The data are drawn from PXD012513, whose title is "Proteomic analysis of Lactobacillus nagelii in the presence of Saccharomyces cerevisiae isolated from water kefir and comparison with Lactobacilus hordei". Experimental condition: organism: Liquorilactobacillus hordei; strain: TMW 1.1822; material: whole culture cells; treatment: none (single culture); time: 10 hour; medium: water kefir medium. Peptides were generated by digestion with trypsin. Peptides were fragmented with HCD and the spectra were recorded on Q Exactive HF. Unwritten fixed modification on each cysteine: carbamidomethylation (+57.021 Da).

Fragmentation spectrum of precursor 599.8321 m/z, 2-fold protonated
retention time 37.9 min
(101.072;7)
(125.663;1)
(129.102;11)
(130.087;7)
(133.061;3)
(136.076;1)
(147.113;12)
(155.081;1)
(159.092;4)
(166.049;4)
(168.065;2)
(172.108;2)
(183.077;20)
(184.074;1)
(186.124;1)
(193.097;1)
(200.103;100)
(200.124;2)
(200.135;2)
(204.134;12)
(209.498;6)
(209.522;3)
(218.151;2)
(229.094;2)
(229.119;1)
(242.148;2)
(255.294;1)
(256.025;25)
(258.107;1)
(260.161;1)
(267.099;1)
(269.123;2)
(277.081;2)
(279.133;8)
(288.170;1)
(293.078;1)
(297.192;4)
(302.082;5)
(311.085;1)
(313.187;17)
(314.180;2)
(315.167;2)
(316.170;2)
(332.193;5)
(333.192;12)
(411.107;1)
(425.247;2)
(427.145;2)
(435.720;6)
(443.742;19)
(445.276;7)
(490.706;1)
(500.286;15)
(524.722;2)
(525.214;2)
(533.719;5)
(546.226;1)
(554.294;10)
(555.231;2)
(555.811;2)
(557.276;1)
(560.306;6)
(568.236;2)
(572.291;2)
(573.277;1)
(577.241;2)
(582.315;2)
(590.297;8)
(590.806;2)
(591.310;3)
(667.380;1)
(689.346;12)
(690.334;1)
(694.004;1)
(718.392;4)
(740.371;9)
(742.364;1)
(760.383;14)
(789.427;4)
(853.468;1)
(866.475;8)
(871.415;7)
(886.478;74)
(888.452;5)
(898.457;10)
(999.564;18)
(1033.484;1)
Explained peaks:
- y1, 147.113
- y2, 333.192
- y4, 590.297
- y5, 718.392
- y6, 789.427
- y7, 886.478
- y7++, 443.742
- y8, 999.564
- y8++, 500.286
- b2, 200.103
- b3, 313.187
- b8, 866.475
- y1-H2O, 129.102
- y1-NH3, 130.087
- y2-NH3, 316.170
- b2-NH3, 183.077
- a2, 172.108
- int(QL), 242.148
- int(QE), 258.107
- int(PAK), 297.192
- int(PAKQE), 554.294
- int(PAKQEW), 740.371
- immonium Q, 101.072
- immonium W, 159.092
Putative peptide: AQLPAKQEWK
Match confidence: 99%
Modifications: none
Formula: C55H87N15O15
Calculated monoisotopic mass: 1197.6506 Da
Mass error: -0.8 ppm
Matched intensity: 64%
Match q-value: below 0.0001
Observed mass: 1197.650 Da
Order not fixed by the main ion series: A1-Q2, Q7-E8